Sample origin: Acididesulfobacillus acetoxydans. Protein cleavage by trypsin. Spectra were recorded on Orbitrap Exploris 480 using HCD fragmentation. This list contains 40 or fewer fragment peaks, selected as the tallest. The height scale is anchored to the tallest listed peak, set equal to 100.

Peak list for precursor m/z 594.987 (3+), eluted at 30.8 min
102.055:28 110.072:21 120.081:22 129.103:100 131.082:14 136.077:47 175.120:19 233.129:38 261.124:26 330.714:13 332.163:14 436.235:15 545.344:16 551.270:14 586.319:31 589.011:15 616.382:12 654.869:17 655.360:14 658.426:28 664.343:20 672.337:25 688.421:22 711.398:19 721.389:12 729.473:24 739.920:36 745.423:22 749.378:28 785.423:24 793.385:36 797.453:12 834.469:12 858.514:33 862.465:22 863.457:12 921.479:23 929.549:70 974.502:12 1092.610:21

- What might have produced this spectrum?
  RAMLNYLKELDFNR
Probability: 99%

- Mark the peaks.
  imm E: 102.055
imm F: 120.081
imm Y: 136.077
y1: 175.120
y3: 436.235
b5: 586.319
y5: 664.343
a6: 721.389
b6: 749.378
y6: 793.385
a7: 834.469
b7: 862.465
y7: 921.479